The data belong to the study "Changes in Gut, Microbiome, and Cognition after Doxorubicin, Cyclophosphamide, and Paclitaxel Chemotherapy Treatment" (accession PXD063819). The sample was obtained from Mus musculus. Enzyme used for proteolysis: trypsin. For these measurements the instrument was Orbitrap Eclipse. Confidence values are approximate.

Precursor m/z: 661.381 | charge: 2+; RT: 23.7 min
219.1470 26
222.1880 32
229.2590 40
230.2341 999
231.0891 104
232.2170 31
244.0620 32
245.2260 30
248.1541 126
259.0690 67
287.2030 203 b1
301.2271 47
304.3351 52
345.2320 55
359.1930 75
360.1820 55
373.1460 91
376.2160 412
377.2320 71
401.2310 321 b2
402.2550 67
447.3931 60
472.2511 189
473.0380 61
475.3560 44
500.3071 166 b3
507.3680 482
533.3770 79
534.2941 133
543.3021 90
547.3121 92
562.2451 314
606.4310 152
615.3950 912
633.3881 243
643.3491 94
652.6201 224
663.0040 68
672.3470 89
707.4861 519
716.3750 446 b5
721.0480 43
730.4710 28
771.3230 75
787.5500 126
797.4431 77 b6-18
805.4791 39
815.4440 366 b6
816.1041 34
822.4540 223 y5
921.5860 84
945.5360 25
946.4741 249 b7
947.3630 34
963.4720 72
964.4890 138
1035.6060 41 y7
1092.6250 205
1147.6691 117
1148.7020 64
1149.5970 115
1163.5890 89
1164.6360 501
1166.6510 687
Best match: (tmt)-GNVDTVMK(tmt)
Confidence: very high, 99%
Modified residues: a TMT 6/10/11-plex tag on the N-terminus and a TMT 6/10/11-plex tag on K8
Molecular formula: C51[13C]8H102N12[15N]2O17S
Cleavages seen: 6 of 7
Species: Mus musculus
Order not shown by the fragments: D4-T5